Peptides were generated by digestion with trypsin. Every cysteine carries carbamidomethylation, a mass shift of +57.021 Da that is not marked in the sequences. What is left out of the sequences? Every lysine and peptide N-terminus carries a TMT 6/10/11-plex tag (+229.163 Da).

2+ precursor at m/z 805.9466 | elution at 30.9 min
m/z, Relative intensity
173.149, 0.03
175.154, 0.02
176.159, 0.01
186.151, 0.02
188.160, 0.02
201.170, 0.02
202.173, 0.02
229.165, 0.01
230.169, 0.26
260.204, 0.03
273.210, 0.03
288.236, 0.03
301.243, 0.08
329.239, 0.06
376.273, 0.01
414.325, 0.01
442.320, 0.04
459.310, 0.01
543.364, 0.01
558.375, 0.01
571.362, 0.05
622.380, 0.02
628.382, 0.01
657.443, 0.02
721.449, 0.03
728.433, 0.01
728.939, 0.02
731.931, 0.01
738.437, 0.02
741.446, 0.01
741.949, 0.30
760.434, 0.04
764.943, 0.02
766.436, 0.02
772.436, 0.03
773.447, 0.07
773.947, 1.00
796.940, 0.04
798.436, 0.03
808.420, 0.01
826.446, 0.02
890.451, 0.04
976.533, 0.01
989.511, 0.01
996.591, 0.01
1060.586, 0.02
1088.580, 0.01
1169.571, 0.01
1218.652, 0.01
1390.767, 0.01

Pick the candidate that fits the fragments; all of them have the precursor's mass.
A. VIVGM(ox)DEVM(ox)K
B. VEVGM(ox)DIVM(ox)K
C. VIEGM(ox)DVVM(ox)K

The answer is C. Matching b and y ions: 7 for A, 5 for B and 11 for C.

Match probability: 99%
Ion assignments: whole tag = 230.17, a1 = 301.24, b1 = 329.24, y1 = 376.27, a2 = 414.33, b2 = 442.32, y2-CH4SO = 459.31, a3 = 543.36, y3-CH4SO = 558.38, b3 = 571.36, y3 = 622.38, b4 = 628.38, y4-CH4SO = 657.44, y4 = 721.45, precursor-CH4SO++ = 773.95, precursor-H2O++ = 796.94, b6-CH4SO = 826.45, b6 = 890.45, y7-CH4SO = 976.53, b7 = 989.51, a8 = 1060.59, b8 = 1088.58, y8 = 1169.57, y9-CH4SO = 1218.65